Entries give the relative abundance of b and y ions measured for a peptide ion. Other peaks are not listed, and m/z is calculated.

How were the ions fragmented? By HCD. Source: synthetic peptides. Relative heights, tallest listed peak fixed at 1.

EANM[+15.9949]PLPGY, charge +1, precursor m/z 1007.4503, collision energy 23
- 315.130 (0.04) (b3),
- 336.155 (0.31) (y3),
- 449.239 (0.01) (y4),
- 462.165 (0.31) (b4),
- 546.292 (0.54) (y5),
- 559.218 (0.08) (b5),
- 672.302 (1.00) (b6),
- 693.328 (0.06) (y6),
- 769.355 (0.03) (b7),
- 807.371 (0.04) (y7),
- 826.376 (0.05) (b8),
- 878.408 (0.01) (y8)

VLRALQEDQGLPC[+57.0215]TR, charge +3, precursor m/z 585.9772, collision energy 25
- 175.119 (0.01) (y1),
- 213.160 (0.02) (b2),
- 267.129 (0.23) (y4 2+),
- 276.167 (0.01) (y2),
- 277.195 (0.01) (b5 2+),
- 323.671 (0.02) (y5 2+),
- 341.224 (0.02) (b6 2+),
- 369.261 (0.02) (b3),
- 405.745 (0.03) (b7 2+),
- 416.211 (0.02) (y7 2+),
- 436.197 (0.02) (y3),
- 440.298 (0.01) (b4),
- 463.259 (0.08) (b8 2+),
- 473.724 (0.01) (y8 2+),
- 527.288 (0.06) (b9 2+),
- 533.250 (1.00) (y4),
- 553.382 (0.08) (b5),
- 555.799 (0.23) (b10 2+),
- 602.275 (0.01) (y10 2+),
- 612.341 (0.03) (b11 2+),
- 646.334 (0.05) (y5),
- 681.441 (0.10) (b6),
- 703.356 (0.30) (y6),
- 772.386 (0.02) (y13 2+),
- 810.483 (0.06) (b7),
- 828.928 (0.01) (y14 2+),
- 831.414 (0.06) (y7),
- 925.510 (0.08) (b8),
- 946.441 (0.03) (y8),
- 1053.569 (0.02) (b9),
- 1075.484 (0.01) (y9),
- 1110.590 (0.18) (b10),
- 1223.674 (0.05) (b11)

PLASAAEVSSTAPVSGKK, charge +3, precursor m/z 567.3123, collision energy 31
- 147.113 (0.09) (y1),
- 211.144 (0.22) (b2),
- 282.181 (0.13) (b3),
- 308.195 (0.23) (y6 2+),
- 332.229 (0.05) (y3),
- 343.713 (0.09) (y7 2+),
- 369.213 (0.07) (b4),
- 394.237 (0.04) (y8 2+),
- 419.261 (0.14) (y4),
- 437.753 (0.08) (y9 2+),
- 440.250 (0.10) (b5),
- 481.269 (0.13) (y10 2+),
- 511.287 (0.23) (b6),
- 518.330 (0.05) (y5),
- 530.803 (0.04) (y11 2+),
- 595.325 (0.07) (y12 2+),
- 615.382 (1.00) (y6),
- 630.843 (0.03) (y13 2+),
- 640.330 (0.78) (b7),
- 666.362 (0.04) (y14 2+),
- 686.420 (0.30) (y7),
- 709.878 (0.08) (y15 2+),
- 739.398 (0.23) (b8),
- 745.396 (0.27) (y16 2+),
- 787.467 (0.32) (y8),
- 801.938 (0.08) (y17 2+),
- 826.430 (0.07) (b9),
- 874.499 (0.32) (y9),
- 961.531 (0.45) (y10),
- 1060.600 (0.06) (y11),
- 1189.642 (0.04) (y12)

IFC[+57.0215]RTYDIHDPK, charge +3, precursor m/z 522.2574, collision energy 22
- 147.113 (0.01) (y1),
- 244.166 (0.34) (y2),
- 248.629 (0.01) (y4 2+),
- 261.160 (0.01) (b2),
- 305.171 (0.01) (y5 2+),
- 339.673 (0.01) (b5 2+),
- 359.193 (0.01) (y3),
- 421.205 (0.01) (b6 2+),
- 478.718 (0.01) (b7 2+),
- 496.251 (0.01) (y4),
- 572.791 (0.01) (y9 2+),
- 603.790 (0.02) (b9 2+),
- 609.336 (0.01) (y5),
- 652.806 (0.10) (y10 2+),
- 661.303 (1.00) (b10 2+),
- 709.830 (0.01) (b11 2+),
- 724.362 (0.01) (y6),
- 726.340 (0.07) (y11 2+),
- 841.403 (0.01) (b6),
- 956.429 (0.03) (b7),
- 1069.514 (0.02) (b8)

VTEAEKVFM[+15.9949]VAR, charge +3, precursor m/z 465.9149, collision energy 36
- 175.119 (0.56) (y1),
- 201.123 (0.35) (b2),
- 246.156 (0.23) (y2),
- 320.168 (0.01) (y5 2+),
- 345.224 (0.31) (y3),
- 433.749 (0.36) (y7 2+),
- 492.260 (0.27) (y4),
- 498.271 (0.09) (y8 2+),
- 533.789 (0.22) (y9 2+),
- 598.311 (0.09) (y10 2+),
- 639.328 (1.00) (y5),
- 648.834 (0.09) (y11 2+),
- 658.341 (0.17) (b6),
- 738.397 (0.84) (y6),
- 757.409 (0.02) (b7),
- 866.492 (0.29) (y7),
- 904.477 (0.01) (b8),
- 995.534 (0.10) (y8),
- 1066.571 (0.09) (y9)

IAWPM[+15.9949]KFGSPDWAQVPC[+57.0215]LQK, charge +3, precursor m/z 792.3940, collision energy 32
- 147.113 (0.07) (y1),
- 185.128 (0.16) (b2),
- 275.171 (0.05) (y2),
- 323.173 (0.07) (y5 2+),
- 388.255 (0.06) (y3),
- 548.286 (0.05) (y4),
- 645.339 (1.00) (y5),
- 744.407 (0.23) (y6),
- 872.466 (0.13) (y7),
- 943.503 (0.14) (y8),
- 1002.987 (0.07) (y17 2+),
- 1129.582 (0.05) (y9),
- 1341.662 (0.05) (y11)

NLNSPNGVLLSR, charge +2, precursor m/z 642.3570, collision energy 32
- 175.119 (0.08) (y1),
- 228.134 (0.44) (b2),
- 262.151 (0.11) (y2),
- 342.177 (0.13) (b3),
- 375.235 (0.11) (y3),
- 428.256 (0.16) (y8 2+),
- 429.209 (0.08) (b4),
- 471.772 (0.05) (y9 2+),
- 488.319 (0.20) (y4),
- 587.388 (0.04) (y5),
- 644.409 (0.14) (y6),
- 758.452 (0.12) (y7),
- 855.505 (1.00) (y8),
- 942.537 (0.46) (y9),
- 1056.580 (0.72) (y10)

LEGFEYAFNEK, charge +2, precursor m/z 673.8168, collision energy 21
- 147.113 (0.13) (y1),
- 243.134 (1.00) (b2),
- 300.155 (0.18) (b3),
- 390.198 (0.11) (y3),
- 447.224 (0.17) (b4),
- 537.267 (0.13) (y4),
- 576.266 (0.10) (b5),
- 608.304 (0.26) (y5),
- 739.330 (0.07) (b6),
- 771.367 (0.40) (y6),
- 810.367 (0.05) (b7),
- 900.410 (0.34) (y7),
- 1104.500 (0.89) (y9)